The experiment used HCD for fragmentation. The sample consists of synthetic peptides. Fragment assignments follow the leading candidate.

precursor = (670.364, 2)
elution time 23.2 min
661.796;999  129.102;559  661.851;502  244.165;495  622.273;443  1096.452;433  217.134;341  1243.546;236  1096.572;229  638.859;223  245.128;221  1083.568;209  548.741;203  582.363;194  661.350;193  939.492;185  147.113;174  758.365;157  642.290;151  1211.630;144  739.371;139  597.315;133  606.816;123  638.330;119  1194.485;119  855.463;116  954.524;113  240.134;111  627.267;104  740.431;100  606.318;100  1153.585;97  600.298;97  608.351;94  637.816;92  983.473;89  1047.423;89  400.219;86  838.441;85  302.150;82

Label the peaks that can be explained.
147.113,y1 +K
244.165,y2 +P
582.363,y5 +PQL
740.431,y7 +SA
855.463,y8 +D
954.524,y9 +V
1083.568,y10 +E
1211.630,y11 +Q
606.318,y11(2+)
600.298,b5
758.365,b7 +SA
983.473,b9 +PQ
1096.572,b10 +L
597.315,b11(2+) +P
129.102,y1-H2O
838.441,y8-NH3
240.134,b2-NH3
661.350,precursor-H2O(2+)
661.851,precursor-NH3(2+)
606.816,y11(2+)+i

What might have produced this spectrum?
KQEVDSAPQLPK
Confidence: confident
Runners-up: none found